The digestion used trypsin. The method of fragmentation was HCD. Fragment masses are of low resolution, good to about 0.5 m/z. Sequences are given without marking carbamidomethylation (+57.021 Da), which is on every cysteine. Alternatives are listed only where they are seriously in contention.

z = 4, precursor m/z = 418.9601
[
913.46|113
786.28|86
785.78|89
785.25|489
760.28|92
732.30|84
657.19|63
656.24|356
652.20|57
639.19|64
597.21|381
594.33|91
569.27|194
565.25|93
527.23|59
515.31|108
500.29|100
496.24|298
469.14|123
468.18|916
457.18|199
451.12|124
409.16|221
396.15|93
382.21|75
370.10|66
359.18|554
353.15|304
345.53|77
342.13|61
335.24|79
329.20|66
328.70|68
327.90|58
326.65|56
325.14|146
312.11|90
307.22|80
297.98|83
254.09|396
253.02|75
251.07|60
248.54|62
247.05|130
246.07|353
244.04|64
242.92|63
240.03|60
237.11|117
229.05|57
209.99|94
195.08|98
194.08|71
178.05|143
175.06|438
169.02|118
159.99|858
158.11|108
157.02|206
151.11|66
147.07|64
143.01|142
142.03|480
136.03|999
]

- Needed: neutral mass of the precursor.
  1671.811 Da, which is the difference m/z − 1.00728 multiplied by 4.

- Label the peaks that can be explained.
  175.06 y1 +R
246.07 y2 +A
359.18 y3 +L
496.24 y4 +H
248.54 y4 2+
656.24 y5 +C
328.70 y5 2+
785.25 y6 +E
913.46 y7 +K
457.18 y7 2+
254.09 b2 +RP
353.15 b3 +V
468.18 b4 +D
597.21 b5 +E
760.28 b6 +Y
157.02 y1-H2O
229.05 y2-NH3
342.13 y3-NH3
639.19 y5-NH3
594.33 y9-H2O 2+
237.11 b2-NH3
335.24 b3-H2O
451.12 b4-NH3
325.14 a3
569.27 a5
136.03 Y immonium
469.14 b4 isotope
657.19 y5 isotope

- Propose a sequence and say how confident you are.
  1. RPVDEYKECHLAR (99%)

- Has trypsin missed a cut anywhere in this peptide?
  No cut occurred after K7, so the count is 1.

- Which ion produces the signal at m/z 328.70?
  The ion y5 2+ accounts for m/z 328.70: the last 5 residues (CHLAR), charge 2+.

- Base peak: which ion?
  What appears at m/z 136.03 is Y immonium, namely the immonium ion of tyrosine.